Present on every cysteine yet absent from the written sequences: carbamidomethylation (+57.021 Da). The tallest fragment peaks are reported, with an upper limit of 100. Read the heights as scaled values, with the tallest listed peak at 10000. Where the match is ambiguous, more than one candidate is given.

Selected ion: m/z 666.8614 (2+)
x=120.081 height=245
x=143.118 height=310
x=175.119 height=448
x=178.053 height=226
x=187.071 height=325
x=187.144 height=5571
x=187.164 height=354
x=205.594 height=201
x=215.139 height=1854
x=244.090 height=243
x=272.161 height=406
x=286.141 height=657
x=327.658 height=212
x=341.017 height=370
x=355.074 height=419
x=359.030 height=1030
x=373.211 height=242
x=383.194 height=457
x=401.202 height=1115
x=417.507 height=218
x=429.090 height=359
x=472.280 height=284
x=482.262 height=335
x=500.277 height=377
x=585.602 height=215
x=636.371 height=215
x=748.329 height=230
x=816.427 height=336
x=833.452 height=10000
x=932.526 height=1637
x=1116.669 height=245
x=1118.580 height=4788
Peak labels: 175.119: y1 +R, 833.452: y7, 932.526: y8 +V, 1118.580: y10 +GE, 215.139: b2 +TI, 272.161: b3 +G, 401.202: b4 +E, 500.277: b5 +V, 816.427: y7-NH3, 383.194: b4-H2O, 482.262: b5-H2O, 187.144: a2, 373.211: a4, 472.280: a5, 187.071: internal GE, 286.141: internal GEV, 120.081: Imm-F
Assignment: TIGEVPISFVDR (prob. 0.90)
Elemental formula: C60H97N15O19; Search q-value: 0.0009; Protein's organism: Homo sapiens; Observed mass: 1331.708 Da; Specificity: one end was not made by the enzyme

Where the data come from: Material from Homo sapiens was analysed. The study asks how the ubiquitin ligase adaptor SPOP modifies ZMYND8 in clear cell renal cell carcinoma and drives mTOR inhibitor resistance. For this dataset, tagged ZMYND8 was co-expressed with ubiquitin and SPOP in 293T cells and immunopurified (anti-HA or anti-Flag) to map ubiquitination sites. Conditions of this sample: strain: HEK293T; material: cell lysate immunoprecipitate; genotype: overexpression of tagged ZMYND8, ubiquitin and SPOP. The digesting enzyme was trypsin. Recorded on LTQ Orbitrap Elite. These are deconvoluted peaks, so an ion of higher charge, the precursor included, can appear at its 1+ m/z.